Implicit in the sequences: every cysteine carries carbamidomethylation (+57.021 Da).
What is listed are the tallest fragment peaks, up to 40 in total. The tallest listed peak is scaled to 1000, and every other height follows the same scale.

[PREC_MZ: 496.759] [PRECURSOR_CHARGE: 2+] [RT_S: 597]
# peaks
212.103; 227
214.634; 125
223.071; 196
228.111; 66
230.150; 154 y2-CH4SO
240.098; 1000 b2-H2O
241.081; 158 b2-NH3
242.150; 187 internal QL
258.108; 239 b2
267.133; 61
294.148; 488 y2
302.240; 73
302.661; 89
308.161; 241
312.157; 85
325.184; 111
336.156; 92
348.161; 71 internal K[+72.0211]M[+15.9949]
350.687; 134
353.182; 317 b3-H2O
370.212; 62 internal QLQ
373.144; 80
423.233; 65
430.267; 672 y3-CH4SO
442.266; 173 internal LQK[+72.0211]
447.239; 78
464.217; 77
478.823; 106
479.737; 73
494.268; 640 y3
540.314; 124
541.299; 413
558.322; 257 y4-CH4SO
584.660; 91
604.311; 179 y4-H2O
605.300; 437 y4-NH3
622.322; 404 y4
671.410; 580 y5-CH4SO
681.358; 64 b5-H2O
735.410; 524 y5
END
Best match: EQLQK[+72.0211]M[+15.9949]K
Assignment confidence: good
Molecular formula: C41H73N11O15S | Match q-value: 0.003 | Protein: YLP motif-containing protein 1 (YLPM1, P49750) | Observed mass: 991.503 Da | Order not fixed by the main ion series: E1-Q2, M6-K7

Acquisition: This one is from Homo sapiens. Sample details: strain: HepG2; material: cells; health: hepatoblastoma; genotype: wild type; extract: lysine lactylation peptide enrichment (pan anti-Kla). The proteins were cleaved with trypsin. Spectra were acquired by HCD fragmentation; the instrument was Q Exactive HF.